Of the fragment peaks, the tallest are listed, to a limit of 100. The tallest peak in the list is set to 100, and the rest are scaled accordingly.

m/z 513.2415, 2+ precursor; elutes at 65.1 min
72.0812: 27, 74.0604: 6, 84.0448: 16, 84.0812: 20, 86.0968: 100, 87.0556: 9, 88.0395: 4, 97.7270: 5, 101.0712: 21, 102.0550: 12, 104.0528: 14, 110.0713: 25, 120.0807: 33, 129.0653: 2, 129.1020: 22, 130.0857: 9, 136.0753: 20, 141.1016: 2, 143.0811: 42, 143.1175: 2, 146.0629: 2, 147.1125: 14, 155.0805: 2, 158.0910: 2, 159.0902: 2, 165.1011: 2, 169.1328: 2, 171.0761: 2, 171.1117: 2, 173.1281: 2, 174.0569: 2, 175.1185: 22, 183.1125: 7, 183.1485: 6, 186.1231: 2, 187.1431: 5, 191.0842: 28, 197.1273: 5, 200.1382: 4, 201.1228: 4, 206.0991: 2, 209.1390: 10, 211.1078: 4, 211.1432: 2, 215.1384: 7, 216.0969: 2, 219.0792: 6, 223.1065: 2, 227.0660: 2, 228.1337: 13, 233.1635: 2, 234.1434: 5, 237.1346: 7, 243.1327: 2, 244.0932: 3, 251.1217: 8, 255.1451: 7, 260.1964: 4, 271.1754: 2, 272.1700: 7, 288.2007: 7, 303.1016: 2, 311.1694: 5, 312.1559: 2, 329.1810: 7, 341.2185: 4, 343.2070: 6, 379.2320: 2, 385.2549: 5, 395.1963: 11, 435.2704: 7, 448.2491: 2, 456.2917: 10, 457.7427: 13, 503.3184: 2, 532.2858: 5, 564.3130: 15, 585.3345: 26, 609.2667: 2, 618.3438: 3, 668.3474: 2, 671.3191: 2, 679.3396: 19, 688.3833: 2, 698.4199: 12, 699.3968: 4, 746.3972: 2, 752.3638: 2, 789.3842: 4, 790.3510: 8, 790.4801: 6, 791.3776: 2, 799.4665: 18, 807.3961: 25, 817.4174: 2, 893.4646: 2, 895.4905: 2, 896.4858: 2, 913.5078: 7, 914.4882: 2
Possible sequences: {"SMQDEFIR": "99%"}
Mods: none | Theoretical neutral mass: 1024.4648 Da | Share of listed intensity explained: 40% | Cleavages seen: 6 of 7 | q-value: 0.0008 | Taxon: Mus musculus | Observed mass: 1024.468 Da | Order not shown by the fragments: S1-M2
Assigned peaks: imm. E-H2O 84.0448; imm. L/I 86.0968; imm. D 88.0395; imm. Q 101.0712; imm. E 102.0550; imm. M 104.0528; imm. F 120.0807; y1-NH3 158.0910; y1 175.1185; a2 191.0842; b2 219.0792; y2-NH3 271.1754; y2 288.2007; y6-H2O²⁺ 395.1963; y3 435.2704; y4 564.3130; y5 679.3396; y6-H2O 789.3842; y6 807.3961

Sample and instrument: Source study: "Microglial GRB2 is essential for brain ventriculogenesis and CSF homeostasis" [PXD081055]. Source organism: Mus musculus. Recorded for this sample: material: whole brain; genotype: microglia-specific Grb2 knockout (Cx3cr1-Cre Grb2 fl/fl); health: hydrocephalus. Peptides were produced with trypsin as the protease. Note that the data were acquired on Q Exactive Plus with HCD fragmentation.